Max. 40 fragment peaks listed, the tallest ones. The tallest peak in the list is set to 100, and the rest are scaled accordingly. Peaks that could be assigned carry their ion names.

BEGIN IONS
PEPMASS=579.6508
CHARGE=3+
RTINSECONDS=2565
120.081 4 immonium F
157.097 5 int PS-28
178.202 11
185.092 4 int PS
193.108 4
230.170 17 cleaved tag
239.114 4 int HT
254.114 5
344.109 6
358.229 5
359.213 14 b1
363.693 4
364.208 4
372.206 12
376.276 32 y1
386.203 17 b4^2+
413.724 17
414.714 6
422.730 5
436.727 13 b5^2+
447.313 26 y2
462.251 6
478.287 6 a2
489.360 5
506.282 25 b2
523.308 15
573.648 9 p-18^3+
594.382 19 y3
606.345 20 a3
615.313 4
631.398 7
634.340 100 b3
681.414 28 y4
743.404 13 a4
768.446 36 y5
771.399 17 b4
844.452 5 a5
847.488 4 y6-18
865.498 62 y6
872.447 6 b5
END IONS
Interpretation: (tmt)-EFQHTPSSFAK(tmt) (confidence 99%)
Formula: C74[13C]8H123N17[15N]2O22 | Precursor mass error: +0.4 ppm | Bond coverage: 10 of 10 | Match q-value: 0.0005 | Order not shown by the fragments: none

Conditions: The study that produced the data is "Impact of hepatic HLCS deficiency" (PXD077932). The specimen is from Mus musculus. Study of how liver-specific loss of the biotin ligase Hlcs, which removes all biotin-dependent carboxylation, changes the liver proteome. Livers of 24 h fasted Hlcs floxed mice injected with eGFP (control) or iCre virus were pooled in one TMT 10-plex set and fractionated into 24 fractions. Sample details: run type: fraction series; material: liver; genotype: Hlcs floxed; time: 24 h fasted; tmt mix: eGFP-injected control and iCre-injected Hlcs liver knockout; fraction: 5. Peptides were produced with trypsin as the protease. The measurements used Orbitrap Fusion Lumos as the mass spectrometer and HCD for fragmentation.